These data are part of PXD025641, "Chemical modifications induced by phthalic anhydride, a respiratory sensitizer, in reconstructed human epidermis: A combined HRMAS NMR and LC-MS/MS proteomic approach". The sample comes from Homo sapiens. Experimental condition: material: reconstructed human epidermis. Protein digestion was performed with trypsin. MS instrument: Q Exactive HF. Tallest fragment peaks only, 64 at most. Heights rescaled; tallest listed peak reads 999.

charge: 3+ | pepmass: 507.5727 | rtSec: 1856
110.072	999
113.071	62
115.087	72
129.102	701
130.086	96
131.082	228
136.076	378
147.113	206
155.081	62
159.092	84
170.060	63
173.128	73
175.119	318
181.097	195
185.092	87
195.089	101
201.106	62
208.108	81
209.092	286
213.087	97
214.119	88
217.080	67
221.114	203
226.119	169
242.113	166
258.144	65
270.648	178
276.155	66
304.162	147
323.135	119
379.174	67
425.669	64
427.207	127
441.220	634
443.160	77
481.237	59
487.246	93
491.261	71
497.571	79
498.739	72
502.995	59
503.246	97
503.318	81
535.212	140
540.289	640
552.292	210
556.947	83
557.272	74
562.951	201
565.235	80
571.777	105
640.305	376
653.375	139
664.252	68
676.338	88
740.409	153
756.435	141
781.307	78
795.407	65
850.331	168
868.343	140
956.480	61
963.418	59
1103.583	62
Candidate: (+26)-SQHGESESIVHER
P(correct): 80%
Measured neutral mass: 1519.696 Da
Peak annotations:
immonium H 110.07
y1 175.12
internal HG 195.09
a2 214.12
internal ES 217.08
y3(2+) 221.11
b2 242.11
y4(2+) 270.65
y2 304.16
b3 379.17
b8-H2O(2+) 425.67
y11(3+) 427.21
y3 441.22
y4 540.29
b5 565.24
y10(2+) 571.78
y11(2+) 640.31
y5 653.38
y6 740.41
b7 781.31
b8-H2O 850.33
b8 868.34
y8 956.48
b9-H2O 963.42